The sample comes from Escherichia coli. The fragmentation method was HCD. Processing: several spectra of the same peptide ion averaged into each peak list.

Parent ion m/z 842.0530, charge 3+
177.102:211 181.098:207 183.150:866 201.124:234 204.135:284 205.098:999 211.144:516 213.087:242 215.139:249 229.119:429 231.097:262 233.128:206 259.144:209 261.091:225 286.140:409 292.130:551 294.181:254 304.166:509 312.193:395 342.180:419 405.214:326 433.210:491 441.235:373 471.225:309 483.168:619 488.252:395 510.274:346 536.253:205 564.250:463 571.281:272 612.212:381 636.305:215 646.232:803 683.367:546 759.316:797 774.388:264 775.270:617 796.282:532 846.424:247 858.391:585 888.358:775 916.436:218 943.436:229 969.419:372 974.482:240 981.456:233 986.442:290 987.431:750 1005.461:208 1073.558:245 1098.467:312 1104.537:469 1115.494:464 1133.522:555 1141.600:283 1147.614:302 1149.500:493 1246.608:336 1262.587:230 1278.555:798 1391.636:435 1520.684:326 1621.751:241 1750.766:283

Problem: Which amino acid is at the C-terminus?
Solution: K, lysine.

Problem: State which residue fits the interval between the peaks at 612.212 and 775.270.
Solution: Between the peaks lies a gap of 163.058, matching tyrosine (Y), for which the residue mass is 163.063.

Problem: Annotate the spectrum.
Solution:
a2: 177.102
y2: 204.135
b2: 205.098
internal GVE: 286.140
internal PIT-18: 294.181
b3: 304.166
internal PIT: 312.193
internal MPI: 342.180
a4: 405.214
b4: 433.210
internal PITE: 441.235
internal EMPI: 471.225
a5: 536.253
b5: 564.250
y3: 612.212
internal PITEEI: 683.367
b7: 774.388
y4: 775.270
y5: 888.358
y6: 987.431
y7-17: 1098.467
y7: 1115.494
b10: 1133.522
b11: 1246.608
precursor(2+): 1262.587
y8: 1278.555
y9: 1391.636
y10: 1520.684
y12: 1750.766

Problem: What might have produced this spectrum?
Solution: FGVEMPITEEIYQVLYC[+305.0682]GK, confident, 99%